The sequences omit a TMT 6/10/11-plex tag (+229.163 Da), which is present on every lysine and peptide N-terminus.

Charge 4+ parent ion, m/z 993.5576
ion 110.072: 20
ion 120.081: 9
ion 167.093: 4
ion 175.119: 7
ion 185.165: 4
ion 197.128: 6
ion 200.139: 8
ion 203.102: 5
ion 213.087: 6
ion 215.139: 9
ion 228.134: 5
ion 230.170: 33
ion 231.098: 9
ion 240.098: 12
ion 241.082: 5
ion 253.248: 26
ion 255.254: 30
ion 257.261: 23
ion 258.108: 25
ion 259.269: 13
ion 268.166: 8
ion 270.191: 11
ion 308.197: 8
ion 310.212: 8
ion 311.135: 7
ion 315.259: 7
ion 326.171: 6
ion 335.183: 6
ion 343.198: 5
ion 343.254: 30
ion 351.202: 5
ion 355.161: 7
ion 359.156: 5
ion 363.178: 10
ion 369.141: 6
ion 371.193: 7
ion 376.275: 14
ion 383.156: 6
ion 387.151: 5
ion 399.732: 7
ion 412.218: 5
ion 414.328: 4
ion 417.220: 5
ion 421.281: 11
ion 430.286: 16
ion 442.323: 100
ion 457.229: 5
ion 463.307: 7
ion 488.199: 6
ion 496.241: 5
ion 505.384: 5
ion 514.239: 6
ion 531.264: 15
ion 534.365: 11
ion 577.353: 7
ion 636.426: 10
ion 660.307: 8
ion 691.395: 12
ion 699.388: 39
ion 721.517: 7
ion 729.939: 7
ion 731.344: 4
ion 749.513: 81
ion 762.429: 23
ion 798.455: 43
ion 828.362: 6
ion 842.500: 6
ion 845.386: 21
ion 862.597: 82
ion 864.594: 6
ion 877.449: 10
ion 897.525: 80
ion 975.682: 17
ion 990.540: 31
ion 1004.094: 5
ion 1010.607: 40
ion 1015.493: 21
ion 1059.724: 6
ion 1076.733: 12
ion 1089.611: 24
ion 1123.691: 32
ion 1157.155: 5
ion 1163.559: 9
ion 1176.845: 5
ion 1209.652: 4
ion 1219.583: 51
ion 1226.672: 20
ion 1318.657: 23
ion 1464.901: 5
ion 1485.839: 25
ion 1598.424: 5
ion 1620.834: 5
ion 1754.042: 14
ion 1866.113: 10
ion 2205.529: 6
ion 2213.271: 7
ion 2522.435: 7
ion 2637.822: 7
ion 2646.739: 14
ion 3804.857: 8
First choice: LVPPLIITEQEIEQAADILSQTLHVLDANNSK
P(correct): 99%
Modified residues: only the fixed ones
Elemental formula: C171[13C]8H298N42[15N]2O56
Matched intensity: 43%
Fragment matches:
y1	376.275
y2	463.307
y3	577.353
y4	691.395
y5	762.429
y6	877.449
y7	990.540
y8	1089.611
y9	1226.672
b1	343.254
b2	442.323
b4	636.426
b5	749.513
b6	862.597
b7	975.682
b8	1076.733
y9-17	1209.652
a1	315.259
a2	414.328
a5	721.517
internal-AAD	258.108
internal-PPL	308.197
internal-QTL	343.198
internal-TEQ	359.156
internal-EQE-18	369.141
internal-QEI	371.193
internal-EQE	387.151
internal-PPLI	421.281
internal-TEQE	488.199
internal-PPLII	534.365
imm. H	110.072
intact tag	230.170
Probable co-eluting peptide: LSPGDVVIIPAGHPVAISASSNLNLVGFGINAENNQR (4+, m/z 993.30): y1 175.119, y3 417.220, b2 430.286, y4 531.264, y5 660.307, b5 699.388, y6 731.344, b6 798.455, y7 845.386, b7 897.525, b8 1010.607, y9 1015.493, b9 1123.691, y11 1219.583, y12 1318.657, b17 1866.113

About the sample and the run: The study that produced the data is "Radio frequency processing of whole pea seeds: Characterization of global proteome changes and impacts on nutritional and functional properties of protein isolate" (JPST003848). In terms of species, the sample is from Lathyrus oleraceus subsp. oleraceus. Sample conditions: material: seed protein isolate. The digestion used trypsin. MS instrument: Q Exactive.